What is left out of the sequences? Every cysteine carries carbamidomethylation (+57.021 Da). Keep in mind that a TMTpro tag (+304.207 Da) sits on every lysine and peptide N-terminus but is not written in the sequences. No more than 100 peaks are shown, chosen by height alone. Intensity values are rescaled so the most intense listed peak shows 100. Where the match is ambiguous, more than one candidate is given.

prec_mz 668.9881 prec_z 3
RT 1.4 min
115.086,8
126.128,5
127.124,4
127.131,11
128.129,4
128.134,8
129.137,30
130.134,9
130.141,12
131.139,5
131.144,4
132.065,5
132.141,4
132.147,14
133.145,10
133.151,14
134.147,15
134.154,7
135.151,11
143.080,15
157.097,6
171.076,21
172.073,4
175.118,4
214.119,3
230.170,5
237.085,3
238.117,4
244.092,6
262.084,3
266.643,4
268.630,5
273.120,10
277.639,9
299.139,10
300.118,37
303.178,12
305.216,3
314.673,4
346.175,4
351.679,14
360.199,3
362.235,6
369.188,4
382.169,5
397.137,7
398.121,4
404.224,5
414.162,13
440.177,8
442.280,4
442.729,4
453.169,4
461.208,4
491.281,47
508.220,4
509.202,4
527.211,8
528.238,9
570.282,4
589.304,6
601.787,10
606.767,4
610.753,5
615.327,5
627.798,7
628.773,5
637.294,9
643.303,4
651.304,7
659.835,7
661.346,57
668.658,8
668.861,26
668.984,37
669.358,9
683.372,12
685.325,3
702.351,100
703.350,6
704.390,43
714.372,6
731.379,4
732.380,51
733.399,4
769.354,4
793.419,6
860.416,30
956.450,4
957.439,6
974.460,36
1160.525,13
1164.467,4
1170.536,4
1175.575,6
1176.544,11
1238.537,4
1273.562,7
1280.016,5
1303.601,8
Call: GEP(+15.99)GAP(+15.99)GENGTP(+15.99)GQTGAR
Probability correct: 75%
Alternative assignments: none
Observed mass: 2003.942 Da
What each peak is: 175.118 = y1, 303.178 = y3, 404.224 = y4, 266.643 = y5^2, 589.304 = y6, 702.351 = y7, 351.679 = y7^2, 860.416 = y9, 974.460 = y10, 1160.525 = y12, 1273.562 = y13, 637.294 = y13^2, 362.235 = b1, 491.281 = b2, 661.346 = b4, 732.380 = b5, 1303.601 = b11, 685.325 = y7-NH3, 956.450 = y10-H2O, 957.439 = y10-NH3, 628.773 = y13-NH3^2, 714.372 = b5-H2O, 704.390 = a5, 668.984 = parent^3, 143.080 = P(+15.99)G-CO internal, 171.076 = P(+15.99)G internal, 172.073 = NG internal, 244.092 = EN internal, 273.120 = NGT internal, 300.118 = EP(+15.99)G internal, 414.162 = P(+15.99)GEN internal, 528.238 = P(+15.99)GQTGA internal, 305.216 = tag ion, 126.128 = reporter ion, 127.124 = reporter ion, 127.131 = reporter ion, 128.129 = reporter ion, 128.134 = reporter ion, 129.137 = reporter ion, 130.134 = reporter ion, 130.141 = reporter ion, 131.139 = reporter ion, 131.144 = reporter ion, 132.141 = reporter ion, 132.147 = reporter ion, 133.145 = reporter ion, 133.151 = reporter ion, 134.147 = reporter ion, 134.154 = reporter ion, 135.151 = reporter ion, 703.350 = y7+i

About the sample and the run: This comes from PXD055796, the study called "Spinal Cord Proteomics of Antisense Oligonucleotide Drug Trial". Derived from Homo sapiens. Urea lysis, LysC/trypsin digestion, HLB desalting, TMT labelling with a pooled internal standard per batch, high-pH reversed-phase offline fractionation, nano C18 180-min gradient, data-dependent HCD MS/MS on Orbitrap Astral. Sample details: run type: fraction series; material: spinal cord tissue; extract: high-pH reversed-phase peptide fraction; fraction: 25. The digest was prepared with trypsin. Fragment spectra were generated by HCD and measured on Orbitrap Astral.